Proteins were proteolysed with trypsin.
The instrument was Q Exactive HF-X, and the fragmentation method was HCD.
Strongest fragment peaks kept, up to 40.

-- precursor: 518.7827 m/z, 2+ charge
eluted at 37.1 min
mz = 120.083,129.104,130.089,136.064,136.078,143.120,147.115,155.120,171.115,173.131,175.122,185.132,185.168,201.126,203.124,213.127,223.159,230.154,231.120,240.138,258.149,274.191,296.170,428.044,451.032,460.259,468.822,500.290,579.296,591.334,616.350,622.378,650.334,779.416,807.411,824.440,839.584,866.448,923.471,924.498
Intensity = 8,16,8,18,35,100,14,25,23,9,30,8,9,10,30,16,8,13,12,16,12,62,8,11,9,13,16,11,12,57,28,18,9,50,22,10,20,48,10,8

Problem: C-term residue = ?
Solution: Arginine, i.e. R.

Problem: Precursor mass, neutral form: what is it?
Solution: In daltons, 1035.551, from (m/z − 1.00728) × 2.

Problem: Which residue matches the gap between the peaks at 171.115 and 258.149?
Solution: Gap: 87.034 | Match: serine (S) | Residue mass: 87.032

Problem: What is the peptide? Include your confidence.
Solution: (+57.02)-ISYGVGVER
Confidence: 0.85

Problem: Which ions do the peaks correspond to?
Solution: Y immonium 136.078, a1 143.120, b1 171.115, y1 175.122, a2 230.154, b2-H2O 240.138, b2 258.149, y4 460.259, y6 616.350, y7 779.416, y8 866.448

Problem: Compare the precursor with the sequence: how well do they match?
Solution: With a calculated m/z of 518.7747, the error comes to +15.4 ppm.

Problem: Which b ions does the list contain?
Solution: b1 and b2.